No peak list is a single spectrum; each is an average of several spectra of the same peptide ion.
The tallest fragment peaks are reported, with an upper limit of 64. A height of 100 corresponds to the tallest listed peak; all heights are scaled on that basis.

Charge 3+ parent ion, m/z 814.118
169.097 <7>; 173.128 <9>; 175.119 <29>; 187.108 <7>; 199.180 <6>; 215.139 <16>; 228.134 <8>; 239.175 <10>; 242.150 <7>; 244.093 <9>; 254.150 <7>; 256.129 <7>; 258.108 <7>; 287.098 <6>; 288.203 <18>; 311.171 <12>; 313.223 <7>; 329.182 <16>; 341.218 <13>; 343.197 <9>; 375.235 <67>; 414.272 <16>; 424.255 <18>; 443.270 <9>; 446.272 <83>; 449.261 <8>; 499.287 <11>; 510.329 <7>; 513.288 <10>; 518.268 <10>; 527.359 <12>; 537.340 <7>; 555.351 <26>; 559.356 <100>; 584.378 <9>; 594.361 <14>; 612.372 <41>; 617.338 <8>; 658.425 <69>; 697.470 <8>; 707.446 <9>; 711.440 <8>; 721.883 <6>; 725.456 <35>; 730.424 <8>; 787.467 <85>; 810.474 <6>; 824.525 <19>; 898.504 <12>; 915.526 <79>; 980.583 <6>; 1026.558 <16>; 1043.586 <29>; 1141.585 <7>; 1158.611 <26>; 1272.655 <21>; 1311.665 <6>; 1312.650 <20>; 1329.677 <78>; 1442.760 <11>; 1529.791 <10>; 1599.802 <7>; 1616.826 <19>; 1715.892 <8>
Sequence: AVITGLGIVSSIGNN[Deamidated]QQEVLASLR, probability 95%
Modified residues: deamidation on N15; Monoisotopic mass: 2439.3333 Da; Share of listed intensity explained: 88%; Bonds covered: 18 of 23; Species: Escherichia coli; Residues the ladder does not order: A1-L6
Peak annotations: VS-H2O internal = 169.10 | y1 = 175.12 | VS internal = 187.11 | IT internal = 215.14 | GLG internal = 228.13 | N[Deamidated]Q internal = 244.09 | QE internal = 258.11 | GNN[Deamidated] internal = 287.10 | y2 = 288.20 | TGLG internal = 329.18 | GLGI internal = 341.22 | y3 = 375.24 | b5-H2O = 424.26 | y4 = 446.27 | y8-H2O++ = 449.26 | y9-H2O++ = 513.29 | a6 = 527.36 | b6-H2O = 537.34 | b6 = 555.35 | y5 = 559.36 | a7 = 584.38 | b7-H2O = 594.36 | b7 = 612.37 | y6 = 658.43 | a8 = 697.47 | b8-H2O = 707.45 | y13++ = 721.88 | b8 = 725.46 | y7 = 787.47 | b9 = 824.53 | y8-NH3 = 898.50 | y8 = 915.53 | b11-H2O = 980.58 | y9-NH3 = 1026.56 | y9 = 1043.59 | y10-NH3 = 1141.59 | y10 = 1158.61 | y11 = 1272.66 | y12-H2O = 1311.67 | y12-NH3 = 1312.65 | y12 = 1329.68 | y13 = 1442.76 | y14 = 1529.79 | y15-NH3 = 1599.80 | y15 = 1616.83 | y16 = 1715.89

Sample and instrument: Organism of origin: Escherichia coli. Fragmentation mode: HCD.